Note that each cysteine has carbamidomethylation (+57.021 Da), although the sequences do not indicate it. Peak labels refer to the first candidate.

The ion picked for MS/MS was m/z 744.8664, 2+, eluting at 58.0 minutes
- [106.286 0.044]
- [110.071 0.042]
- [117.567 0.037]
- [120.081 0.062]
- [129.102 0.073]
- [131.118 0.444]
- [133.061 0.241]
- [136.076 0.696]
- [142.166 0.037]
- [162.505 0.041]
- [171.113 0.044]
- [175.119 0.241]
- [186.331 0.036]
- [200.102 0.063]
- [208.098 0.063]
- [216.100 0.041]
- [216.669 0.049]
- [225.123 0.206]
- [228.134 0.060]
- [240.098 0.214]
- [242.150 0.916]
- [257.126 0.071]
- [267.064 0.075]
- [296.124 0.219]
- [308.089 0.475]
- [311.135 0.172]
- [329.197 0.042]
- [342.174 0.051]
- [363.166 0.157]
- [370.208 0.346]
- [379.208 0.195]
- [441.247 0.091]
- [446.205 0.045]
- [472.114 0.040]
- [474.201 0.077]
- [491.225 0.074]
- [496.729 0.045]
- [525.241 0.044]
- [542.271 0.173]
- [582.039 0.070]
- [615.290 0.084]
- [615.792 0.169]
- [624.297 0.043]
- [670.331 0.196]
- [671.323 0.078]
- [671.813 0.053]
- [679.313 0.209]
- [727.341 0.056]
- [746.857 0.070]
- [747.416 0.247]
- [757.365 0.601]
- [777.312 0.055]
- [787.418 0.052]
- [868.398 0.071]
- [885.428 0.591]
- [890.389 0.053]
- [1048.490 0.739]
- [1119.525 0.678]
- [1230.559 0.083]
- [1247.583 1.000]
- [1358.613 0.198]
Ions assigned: y1 at 175.12, y3 at 379.21, y4 at 542.27, y5 at 670.33, y6 at 757.37, y7 at 885.43, y8 at 1048.49, y9 at 1119.53, y10 at 1247.58, y10++ at 624.30, b2 at 242.15, b3 at 370.21, b4 at 441.25, y4-NH3 at 525.24, y7-NH3 at 868.40, y10-NH3 at 1230.56, y10-H2O++ at 615.29, y11-NH3 at 1358.61, y11-H2O++ at 679.31, b2-NH3 at 225.12, internal QA at 200.10, internal QS at 216.10, internal QQ at 257.13, internal QAY at 363.17, internal QQAY at 491.23, Imm-F at 120.08, Imm-Y at 136.08
Hits: {"IQQAYQSQYGFR": "99%"}
Molecular formula: C67H97N19O20 | Calculated mass: 1487.7157 Da | Order not fixed by the main ion series: I1-Q2, G10-F11

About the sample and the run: Recorded for this sample: organism: Ixodes scapularis; material: saliva. Digest: trypsin. These spectra were measured on Q Exactive.